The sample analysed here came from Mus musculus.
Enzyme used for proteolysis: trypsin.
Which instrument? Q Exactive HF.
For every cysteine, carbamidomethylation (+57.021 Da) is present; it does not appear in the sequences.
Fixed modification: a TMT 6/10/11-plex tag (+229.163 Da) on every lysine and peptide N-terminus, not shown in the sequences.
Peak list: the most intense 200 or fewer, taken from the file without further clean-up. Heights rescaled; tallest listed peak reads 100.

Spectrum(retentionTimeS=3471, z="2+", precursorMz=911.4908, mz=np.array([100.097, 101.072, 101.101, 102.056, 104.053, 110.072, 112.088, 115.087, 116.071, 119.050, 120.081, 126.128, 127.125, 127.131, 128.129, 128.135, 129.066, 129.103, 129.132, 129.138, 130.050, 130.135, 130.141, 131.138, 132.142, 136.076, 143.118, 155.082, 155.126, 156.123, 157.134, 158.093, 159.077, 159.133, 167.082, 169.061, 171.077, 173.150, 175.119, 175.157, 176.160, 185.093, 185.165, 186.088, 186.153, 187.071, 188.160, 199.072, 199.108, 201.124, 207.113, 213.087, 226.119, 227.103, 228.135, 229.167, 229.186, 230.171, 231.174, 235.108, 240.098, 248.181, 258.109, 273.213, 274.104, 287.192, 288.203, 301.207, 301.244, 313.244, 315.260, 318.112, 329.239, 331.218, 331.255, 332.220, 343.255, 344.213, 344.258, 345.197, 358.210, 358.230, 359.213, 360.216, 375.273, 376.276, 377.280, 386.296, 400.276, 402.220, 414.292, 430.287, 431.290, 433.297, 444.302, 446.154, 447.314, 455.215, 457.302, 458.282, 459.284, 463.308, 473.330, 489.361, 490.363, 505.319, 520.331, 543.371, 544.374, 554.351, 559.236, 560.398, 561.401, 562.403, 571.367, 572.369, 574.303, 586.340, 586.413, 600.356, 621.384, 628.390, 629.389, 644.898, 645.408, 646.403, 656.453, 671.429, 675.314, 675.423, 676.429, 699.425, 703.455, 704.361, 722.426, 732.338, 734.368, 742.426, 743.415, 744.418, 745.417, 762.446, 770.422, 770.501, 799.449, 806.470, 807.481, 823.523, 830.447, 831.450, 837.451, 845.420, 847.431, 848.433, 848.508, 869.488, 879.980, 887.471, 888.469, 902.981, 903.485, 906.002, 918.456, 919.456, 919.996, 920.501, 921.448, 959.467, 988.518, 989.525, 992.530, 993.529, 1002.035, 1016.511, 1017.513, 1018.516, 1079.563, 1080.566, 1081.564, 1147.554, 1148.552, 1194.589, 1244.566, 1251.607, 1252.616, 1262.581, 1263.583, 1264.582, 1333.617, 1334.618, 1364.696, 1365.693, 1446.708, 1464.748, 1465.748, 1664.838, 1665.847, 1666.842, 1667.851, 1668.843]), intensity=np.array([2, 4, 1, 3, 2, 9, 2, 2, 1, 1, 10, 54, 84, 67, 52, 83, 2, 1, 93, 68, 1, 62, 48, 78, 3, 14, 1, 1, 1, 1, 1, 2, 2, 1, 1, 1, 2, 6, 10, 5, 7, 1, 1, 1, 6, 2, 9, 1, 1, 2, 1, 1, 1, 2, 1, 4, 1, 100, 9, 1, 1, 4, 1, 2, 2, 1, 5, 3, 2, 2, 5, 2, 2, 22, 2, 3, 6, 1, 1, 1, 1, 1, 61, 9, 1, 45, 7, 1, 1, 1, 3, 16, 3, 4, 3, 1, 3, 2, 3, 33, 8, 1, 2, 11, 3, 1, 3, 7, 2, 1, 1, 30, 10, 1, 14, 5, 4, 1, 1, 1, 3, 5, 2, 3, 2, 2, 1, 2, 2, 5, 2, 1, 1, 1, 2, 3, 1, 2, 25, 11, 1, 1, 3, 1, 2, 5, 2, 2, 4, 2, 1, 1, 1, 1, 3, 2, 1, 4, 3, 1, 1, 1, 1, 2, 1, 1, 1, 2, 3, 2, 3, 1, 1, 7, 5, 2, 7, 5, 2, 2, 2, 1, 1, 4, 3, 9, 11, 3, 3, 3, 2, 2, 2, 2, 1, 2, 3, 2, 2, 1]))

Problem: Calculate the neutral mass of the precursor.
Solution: The expression (m/z − 1.00728) × 2 evaluates to 1820.967 Da.

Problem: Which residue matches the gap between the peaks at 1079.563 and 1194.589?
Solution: The residue matching the gap of 115.026 is aspartate (D), residue mass 115.027.

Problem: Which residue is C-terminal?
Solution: Lysine (K).

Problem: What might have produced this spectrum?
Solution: EVLGDSGEMDALK
Posterior probability: 99%
Other candidates: none in contention

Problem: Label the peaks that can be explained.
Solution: 102.06: imm E; 104.05: imm M; 126.13: reporter; 127.13: reporter; 127.13: reporter; 128.13: reporter; 128.14: reporter; 129.13: reporter; 129.14: reporter; 130.14: reporter; 130.14: reporter; 131.14: reporter; 132.14: reporter isotope; 159.08: internal-GE-CO; 169.06: internal-GE-H2O; 187.07: internal-GE; 230.17: whole tag; 231.17: whole tag isotope; 274.10: internal-SGE; 318.11: internal-GEM; 331.22: a1; 332.22: a1 isotope; 359.21: b1; 360.22: b1 isotope; 376.28: y1; 377.28: y1 isotope; 430.29: a2; 431.29: a2 isotope; 458.28: b2; 459.28: b2 isotope; 489.36: y2; 490.36: y2 isotope; 543.37: a3; 544.37: a3 isotope; 560.40: y3; 561.40: y3 isotope; 562.40: y3 2nd isotope; 571.37: b3; 572.37: b3 isotope; 628.39: b4; 629.39: b4 isotope; 675.42: y4; 676.43: y4 isotope; 743.42: b5; 744.42: b5 isotope; 745.42: b5 2nd isotope; 806.47: y5; 830.45: b6; 831.45: b6 isotope; 887.47: b7; 888.47: b7 isotope; 902.98: parent-NH3++; 903.49: parent-NH3++ isotope; 988.52: a8; 989.53: a8 isotope; 992.53: y7; 993.53: y7 isotope; 1016.51: b8; 1017.51: b8 isotope; 1018.52: b8 2nd isotope; 1079.56: y8; 1080.57: y8 isotope; 1081.56: y8 2nd isotope; 1147.55: b9; 1148.55: b9 isotope; 1194.59: y9; 1244.57: b10-H2O; 1251.61: y10; 1252.62: y10 isotope; 1262.58: b10; 1263.58: b10 isotope; 1264.58: b10 2nd isotope; 1333.62: b11; 1334.62: b11 isotope; 1364.70: y11; 1365.69: y11 isotope; 1446.71: b12

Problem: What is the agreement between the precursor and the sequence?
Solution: Compared with the calculated m/z (911.4871), the error amounts to +4.1 ppm.